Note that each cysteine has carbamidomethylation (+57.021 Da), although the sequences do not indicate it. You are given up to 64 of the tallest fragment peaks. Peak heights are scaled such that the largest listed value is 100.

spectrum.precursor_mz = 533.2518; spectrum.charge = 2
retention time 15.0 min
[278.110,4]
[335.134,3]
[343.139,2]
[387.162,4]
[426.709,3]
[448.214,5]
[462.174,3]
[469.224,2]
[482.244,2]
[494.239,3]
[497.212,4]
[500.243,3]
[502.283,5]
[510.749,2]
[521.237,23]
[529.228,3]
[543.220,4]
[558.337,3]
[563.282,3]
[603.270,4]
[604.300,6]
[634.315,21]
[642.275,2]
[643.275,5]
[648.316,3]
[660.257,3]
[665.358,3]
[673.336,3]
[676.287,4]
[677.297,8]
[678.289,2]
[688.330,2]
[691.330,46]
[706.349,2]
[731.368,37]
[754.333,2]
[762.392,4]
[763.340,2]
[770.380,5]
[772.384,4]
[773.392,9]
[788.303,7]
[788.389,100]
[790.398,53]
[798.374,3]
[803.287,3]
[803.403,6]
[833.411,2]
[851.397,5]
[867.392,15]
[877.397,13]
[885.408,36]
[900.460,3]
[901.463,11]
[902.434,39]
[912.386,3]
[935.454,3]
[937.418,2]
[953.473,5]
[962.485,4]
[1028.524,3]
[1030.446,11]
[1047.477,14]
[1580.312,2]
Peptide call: YNGPIDCVK, probability 99%
Mass error: -6.6 ppm
Share of listed intensity explained: 46%
Cleavages seen: 5 of 8
Protein match: Mitochondrial carnitine/acylcarnitine carrier protein (PDIGIT_LOCUS12117, A0A9W4UN18)
Position in protein: 153-161
Organism: Periconia digitata
Peptide ends: one end was not made by the enzyme
Assignments:
- y7, 788.389
- y8, 902.434
- y6, 731.368
- y8-NH3, 885.408
- y4, 521.237
- y5, 634.315
- y7-H2O, 770.380
- b6-NH3, 643.275
- b2, 278.110
- b3, 335.134
- b7-NH3, 803.287
- b6-H2O, 642.275

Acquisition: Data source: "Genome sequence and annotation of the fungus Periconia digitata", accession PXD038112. Species: Periconia digitata. Sample conditions: strain: Y3 (CNCM I-4278); material: mycelium. For digestion, trypsin was used. Instrument: timsTOF Pro.